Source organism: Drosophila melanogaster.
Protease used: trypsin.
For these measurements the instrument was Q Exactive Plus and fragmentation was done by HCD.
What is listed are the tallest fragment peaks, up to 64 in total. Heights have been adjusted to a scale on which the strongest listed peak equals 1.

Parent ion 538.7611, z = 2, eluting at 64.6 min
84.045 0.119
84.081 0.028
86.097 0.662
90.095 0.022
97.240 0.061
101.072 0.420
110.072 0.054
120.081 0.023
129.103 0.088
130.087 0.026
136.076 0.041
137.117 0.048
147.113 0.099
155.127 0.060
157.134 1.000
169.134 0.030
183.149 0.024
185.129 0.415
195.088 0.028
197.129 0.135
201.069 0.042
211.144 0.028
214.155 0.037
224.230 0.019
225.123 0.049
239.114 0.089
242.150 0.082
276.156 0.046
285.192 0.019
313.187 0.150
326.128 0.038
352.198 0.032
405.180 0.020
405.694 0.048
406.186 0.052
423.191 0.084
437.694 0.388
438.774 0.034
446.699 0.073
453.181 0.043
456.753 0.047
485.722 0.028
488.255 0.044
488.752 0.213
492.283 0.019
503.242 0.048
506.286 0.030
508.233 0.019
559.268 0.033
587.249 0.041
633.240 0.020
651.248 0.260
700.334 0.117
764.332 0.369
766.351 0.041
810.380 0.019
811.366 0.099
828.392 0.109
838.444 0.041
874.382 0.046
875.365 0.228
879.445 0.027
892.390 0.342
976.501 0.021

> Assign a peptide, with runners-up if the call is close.
ALQLC[Nethylmaleimide]M[Oxidation]EK, almost certain

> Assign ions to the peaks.
84.05 Imm-E-H2O | 84.08 Imm-K-NH3 | 86.10 Imm-L/I | 101.07 Imm-Q | 129.10 y1-H2O | 130.09 y1-NH3 | 147.11 y1 | 157.13 a2 | 185.13 b2 | 214.16 internal LQ-CO | 242.15 internal LQ | 276.16 y2 | 285.19 a3 | 313.19 b3 | 326.13 y4²⁺ | 405.18 y3-H2O | 423.19 y3 | 437.69 y6-H2O²⁺ | 446.70 y6²⁺ | 503.24 y7²⁺ | 587.25 y4-CH4SO | 633.24 y4-H2O | 651.25 y4 | 700.33 y5-CH4SO | 764.33 y5 | 828.39 y6-CH4SO | 874.38 y6-H2O | 875.37 y6-NH3 | 892.39 y6

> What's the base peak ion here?
m/z 157.134 corresponds to a2, i.e. the first 2 residues (AL), charge 1+, minus CO.